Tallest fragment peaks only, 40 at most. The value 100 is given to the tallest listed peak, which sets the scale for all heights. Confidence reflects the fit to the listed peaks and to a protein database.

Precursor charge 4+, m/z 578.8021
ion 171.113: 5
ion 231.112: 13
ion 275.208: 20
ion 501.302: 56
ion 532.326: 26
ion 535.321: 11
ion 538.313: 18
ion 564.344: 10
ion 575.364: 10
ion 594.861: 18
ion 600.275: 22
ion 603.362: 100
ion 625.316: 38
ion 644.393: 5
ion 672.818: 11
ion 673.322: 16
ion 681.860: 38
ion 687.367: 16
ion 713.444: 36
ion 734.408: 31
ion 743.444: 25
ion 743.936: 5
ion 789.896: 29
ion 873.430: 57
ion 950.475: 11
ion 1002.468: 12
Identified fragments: y2 (275.208); y4 (535.321); y10^2+ (625.316); y11^2+ (681.860); y13^2+ (789.896); b4 (532.326); b5 (603.362); b6 (734.408); b8 (950.475); a5 (575.364); int. LG (171.113)
Candidate: RVLYAMSELGNDWNKPYKK, probability 90%
Modified residues: none | Chemical formula: C105H162N28O29S | Monoisotopic mass: 2311.1783 Da | Precursor mass error: +0.4 ppm | Share of listed intensity explained: 50% | Cleavages seen: 7 of 18 | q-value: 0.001 | Neutral mass: 2311.179 Da | Order not fixed by the main ion series: R1-Y4, S7-E8, G10-K15, P16-Y17

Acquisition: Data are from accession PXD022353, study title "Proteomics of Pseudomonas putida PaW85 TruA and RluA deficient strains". The sample was taken from Pseudomonas putida KT2440. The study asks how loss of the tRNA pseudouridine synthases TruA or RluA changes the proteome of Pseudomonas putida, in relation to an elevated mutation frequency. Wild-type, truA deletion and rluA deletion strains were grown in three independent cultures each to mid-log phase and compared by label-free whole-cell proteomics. Experimental condition: strain: PaW85 (KT2440 isogenic); material: whole cells; genotype: rluA deletion; medium: M9 glucose + casamino acids; time: mid-log phase. The peptides come from proteins digested with trypsin. Instrument of acquisition: LTQ Orbitrap XL.